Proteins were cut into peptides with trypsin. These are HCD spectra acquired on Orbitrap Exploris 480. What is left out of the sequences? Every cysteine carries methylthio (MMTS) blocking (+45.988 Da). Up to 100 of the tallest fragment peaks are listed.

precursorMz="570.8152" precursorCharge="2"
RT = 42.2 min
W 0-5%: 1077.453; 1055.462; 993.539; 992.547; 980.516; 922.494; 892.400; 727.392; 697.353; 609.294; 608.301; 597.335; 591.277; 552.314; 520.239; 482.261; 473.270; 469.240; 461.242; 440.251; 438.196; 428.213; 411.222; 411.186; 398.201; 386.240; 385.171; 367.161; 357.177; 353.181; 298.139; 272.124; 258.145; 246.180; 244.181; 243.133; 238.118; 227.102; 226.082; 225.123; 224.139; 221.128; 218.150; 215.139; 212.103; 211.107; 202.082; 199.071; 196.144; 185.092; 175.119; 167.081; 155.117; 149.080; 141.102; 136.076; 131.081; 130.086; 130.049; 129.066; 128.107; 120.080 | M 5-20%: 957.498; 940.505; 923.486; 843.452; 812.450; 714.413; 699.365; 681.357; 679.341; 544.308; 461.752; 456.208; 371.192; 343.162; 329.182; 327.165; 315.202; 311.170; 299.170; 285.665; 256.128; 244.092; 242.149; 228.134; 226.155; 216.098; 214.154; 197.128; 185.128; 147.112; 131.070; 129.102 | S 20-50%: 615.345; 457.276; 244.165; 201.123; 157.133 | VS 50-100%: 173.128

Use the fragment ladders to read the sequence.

Neutral mass 1139.616 Da (precursor m/z 570.8152, 2+).

From the C-terminus, the y series, with water plus one proton (19.018) as its origin:
y1 147.112: +128.094 = K
y2 244.165: +97.053 = P
y3 315.202: +71.037 = A
y4 386.240: +71.038 = A
y5 473.270: +87.030 = S
y7 699.365: +226.095 = a gap, perhaps E + P
y8 812.450: +113.085 = L/I
y9 940.505: +128.055 = Q
Final y -> MH+: 200.12 = a gap, perhaps L/I + S, or T + V

In the b series, reading runs from the N-terminus and begins at a proton (1.007):
b2 201.123: +200.116 = a gap, perhaps L/I + S, or T + V
b3 329.182: +128.059 = Q

These singly charged ions give only part of the sequence: (200.116 Da)QL(226.095 Da)SAAPK. I and L are not distinguished.

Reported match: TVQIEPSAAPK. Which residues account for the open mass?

TV weighs 200.116, for the gap of 200.116.
EP weighs 226.095, for the gap of 226.095.
Its calculated mass is 1139.619 Da, and the precursor gives 1139.616.

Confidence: very high, 99%
Peak identities:
y1-H2O: 129.10
y1-NH3: 130.09
y1: 147.11
int. PS-H2O: 167.08
a2: 173.13
int. PS: 185.09
b2: 201.12
int. QI-CO: 214.15
int. IE-CO: 215.14
int. IE-H2O: 225.12
y2-H2O: 226.16
int. EP: 227.10
y5-H2O(2+): 228.13
int. PSA-H2O: 238.12
int. QI: 242.15
int. IE: 243.13
y2: 244.17
int. PSA: 256.13
y6(2+): 285.67
b3-H2O: 311.17
y3: 315.20
int. PSAA: 327.17
b3: 329.18
int. QIE-H2O: 353.18
int. QIE: 371.19
int. EPSA: 385.17
y4: 386.24
y9-H2O(2+): 461.75
y5: 473.27
y6-H2O: 552.31
y7-H2O: 681.36
y7: 699.37
y8: 812.45
y9-H2O: 922.49
y9-NH3: 923.49
y9: 940.51
Likely interfering peptide: ALNEVASPNVK (2+, m/z 571.31): b2 185.13, y2 246.18, b3 299.17, b4 428.21, y4 457.28, y5 544.31, y6 615.35, y7 714.41, y8 843.45, y9 957.50